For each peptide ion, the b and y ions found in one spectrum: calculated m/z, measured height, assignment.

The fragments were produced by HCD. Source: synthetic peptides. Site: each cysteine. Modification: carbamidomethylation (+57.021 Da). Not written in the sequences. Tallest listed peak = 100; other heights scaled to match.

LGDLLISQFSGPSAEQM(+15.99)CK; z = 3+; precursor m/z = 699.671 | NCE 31
(147.113,79%) (y1)
(171.113,15%) (b2)
(286.140,100%) (b3)
(399.224,81%) (b4)
(512.215,40%) (y9(2+))
(512.308,60%) (b5)
(625.392,16%) (b6)
(711.280,10%) (y5)
(712.424,7%) (b7)
(840.483,16%) (b8)
(906.437,4%) (y16(2+))
(963.950,8%) (y17(2+))
(966.402,2%) (y8)
(987.551,10%) (b9)
(1023.423,55%) (y9)

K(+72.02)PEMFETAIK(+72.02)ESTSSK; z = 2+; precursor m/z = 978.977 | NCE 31
(147.113,27%) (y1)
(234.145,14%) (y2)
(298.176,80%) (b2)
(321.177,28%) (y3)
(422.225,12%) (y4)
(427.219,100%) (b3)
(503.731,2%) (b8(2+))
(509.257,30%) (y5)
(558.259,23%) (b4)
(560.273,2%) (b9(2+))
(562.296,1%) (y10(2+))
(638.299,33%) (y6)
(660.331,5%) (b10(2+))
(705.328,18%) (b5)
(830.393,1%) (y14(2+))
(834.370,14%) (b6)
(838.415,24%) (y7)
(862.408,1%) (b14(2+))
(878.919,14%) (y15(2+))
(935.418,7%) (b7)
(951.499,33%) (y8)
(1006.455,8%) (b8)
(1022.536,27%) (y9)
(1119.539,10%) (b9)
(1123.584,45%) (y10)
(1252.627,22%) (y11)
(1399.695,30%) (y12)
(1530.736,16%) (y13)
(1659.778,14%) (y14)
(1756.831,10%) (y15)

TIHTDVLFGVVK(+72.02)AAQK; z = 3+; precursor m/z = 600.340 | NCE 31
(138.089,3%) (y2(2+))
(147.113,66%) (y1)
(209.126,2%) (y4(2+))
(215.139,12%) (b2)
(275.171,15%) (y2)
(309.184,8%) (y5(2+))
(346.208,10%) (y3)
(352.198,10%) (b3)
(358.719,13%) (y6(2+))
(417.246,61%) (y4)
(436.764,15%) (y8(2+))
(453.246,10%) (b4)
(464.250,6%) (b8(2+))
(492.761,3%) (b9(2+))
(566.840,1%) (y10(2+))
(568.273,25%) (b5)
(617.362,66%) (y5)
(667.341,40%) (b6)
(716.430,100%) (y6)
(780.425,49%) (b7)
(815.499,20%) (y7)
(872.520,53%) (y8)
(927.493,5%) (b8)
(984.515,30%) (b9)
(1019.588,6%) (y9)
(1083.583,3%) (b10)
(1382.768,2%) (b12)

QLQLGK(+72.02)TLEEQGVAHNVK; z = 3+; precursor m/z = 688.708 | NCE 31
(147.113,100%) (y1)
(242.150,66%) (b2)
(249.145,22%) (y4(2+))
(284.664,19%) (y5(2+))
(360.224,15%) (y3)
(362.709,12%) (y7(2+))
(370.208,16%) (b3)
(421.243,15%) (b7(2+))
(426.738,11%) (y8(2+))
(483.293,3%) (b4)
(491.259,16%) (y9(2+))
(497.283,26%) (y4)
(555.781,8%) (y10(2+))
(568.320,30%) (y5)
(612.323,12%) (y11(2+))
(662.846,16%) (y12(2+))
(667.389,18%) (y6)
(670.856,6%) (b11(2+))
(724.410,50%) (y7)
(740.430,5%) (b6)
(762.904,35%) (y13(2+))
(791.415,50%) (y14(2+))
(841.478,1%) (b7)
(847.957,24%) (y15(2+))
(852.469,38%) (y8)
(911.987,21%) (y16(2+))
(954.562,2%) (b8)
(981.511,47%) (y9)
(1110.554,53%) (y10)
(1223.638,29%) (y11)
(1324.686,11%) (y12)

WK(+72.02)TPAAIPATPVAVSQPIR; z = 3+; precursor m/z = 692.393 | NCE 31
(175.119,17%) (y1)
(257.161,1%) (y4(2+))
(288.203,2%) (y2)
(385.256,14%) (y3)
(385.730,1%) (y7(2+))
(387.203,19%) (b2)
(420.734,3%) (b7(2+))
(435.264,2%) (y8(2+))
(469.261,6%) (b8(2+))
(483.790,34%) (y9(2+))
(488.250,25%) (b3)
(513.314,9%) (y4)
(534.314,12%) (y10(2+))
(555.303,2%) (b10(2+))
(585.303,1%) (b4)
(600.346,25%) (y5)
(618.359,11%) (y12(2+))
(656.340,9%) (b5)
(699.415,24%) (y6)
(727.377,28%) (b6)
(770.452,51%) (y7)
(794.464,1%) (y16(2+))
(840.461,43%) (b7)
(869.520,20%) (y8)
(966.573,100%) (y9)
(1008.551,2%) (b9)
(1067.621,14%) (y10)
(1109.599,6%) (b10)
(1206.652,1%) (b11)
(1235.711,18%) (y12)